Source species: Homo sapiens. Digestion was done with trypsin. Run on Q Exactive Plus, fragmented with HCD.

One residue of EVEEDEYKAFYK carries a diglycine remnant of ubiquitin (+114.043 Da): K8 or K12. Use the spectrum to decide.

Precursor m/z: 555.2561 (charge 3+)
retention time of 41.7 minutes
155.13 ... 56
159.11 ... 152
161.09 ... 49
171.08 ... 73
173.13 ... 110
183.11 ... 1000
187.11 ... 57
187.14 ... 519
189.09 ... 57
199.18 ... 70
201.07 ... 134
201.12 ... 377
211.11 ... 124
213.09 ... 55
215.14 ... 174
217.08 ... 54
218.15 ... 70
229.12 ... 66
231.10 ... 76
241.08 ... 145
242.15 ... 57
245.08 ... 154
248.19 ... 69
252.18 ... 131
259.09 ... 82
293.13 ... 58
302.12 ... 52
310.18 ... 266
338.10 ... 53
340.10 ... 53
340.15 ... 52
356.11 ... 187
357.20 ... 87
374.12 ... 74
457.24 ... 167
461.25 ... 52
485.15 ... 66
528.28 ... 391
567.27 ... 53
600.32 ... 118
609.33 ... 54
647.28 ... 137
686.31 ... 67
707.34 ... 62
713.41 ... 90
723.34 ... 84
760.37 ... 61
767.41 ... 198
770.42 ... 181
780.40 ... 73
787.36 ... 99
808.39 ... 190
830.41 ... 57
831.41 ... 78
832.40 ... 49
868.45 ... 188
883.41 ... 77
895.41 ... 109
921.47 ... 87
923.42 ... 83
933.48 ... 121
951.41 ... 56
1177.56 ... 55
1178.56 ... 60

It sits on K8: EVEEDEYK[GG]AFYK. Localization to K8 is in line with y2 at 310.18, y3 at 457.24 and y4 at 528.28; localization to K12 is not.

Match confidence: high, 99%
Peak assignments:
201.12 → a2
211.11 → b2-18
229.12 → b2
310.18 → y2
340.15 → b3-18
356.11 → EED-18 internal
374.12 → EED internal
457.24 → y3
461.25 → K[GG]AF internal
528.28 → y4
770.42 → y5
933.48 → y6
1177.56 → y8
1178.56 → y8 M+1